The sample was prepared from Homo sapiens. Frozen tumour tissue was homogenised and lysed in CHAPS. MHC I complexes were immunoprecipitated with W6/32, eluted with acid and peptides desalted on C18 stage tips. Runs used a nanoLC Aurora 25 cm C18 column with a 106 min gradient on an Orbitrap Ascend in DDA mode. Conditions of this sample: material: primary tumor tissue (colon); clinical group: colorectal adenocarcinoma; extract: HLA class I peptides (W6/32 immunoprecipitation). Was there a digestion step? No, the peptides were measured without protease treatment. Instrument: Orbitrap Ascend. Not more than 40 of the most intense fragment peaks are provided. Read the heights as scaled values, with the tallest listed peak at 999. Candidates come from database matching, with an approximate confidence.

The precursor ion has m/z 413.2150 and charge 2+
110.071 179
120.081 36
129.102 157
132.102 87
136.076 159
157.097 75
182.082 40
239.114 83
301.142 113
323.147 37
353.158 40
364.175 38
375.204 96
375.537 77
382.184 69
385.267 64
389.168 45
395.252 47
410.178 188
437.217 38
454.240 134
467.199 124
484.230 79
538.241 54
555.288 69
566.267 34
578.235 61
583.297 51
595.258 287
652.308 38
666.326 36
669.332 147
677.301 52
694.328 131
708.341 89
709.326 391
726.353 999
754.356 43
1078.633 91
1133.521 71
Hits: {"VGNTHGQL": 0.99}
PTMs: none | Formula: C34H56N12O12 | Calculated mass: 824.4141 Da | Intensity explained: 64% | Bond coverage: 6 of 7 | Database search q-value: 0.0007 | Source protein: WD repeat-containing protein 74 (WDR74, Q6RFH5) | Organism: Homo sapiens | Precursor neutral mass: 824.415 Da | Order not shown by the fragments: H5-G6
Interpreted peaks: Imm-H 110.071, a2 129.102, y1 132.102, b2 157.097, internal TH 239.114, internal HGQ 323.147, internal NTH 353.158, internal GNTH 410.178, y4-17 437.217, y4 454.240, y5 555.288, b6 566.267, y6-17 652.308, y6 669.332, b7-17 677.301, b7 694.328, y7-18 708.341, y7-17 709.326, y7 726.353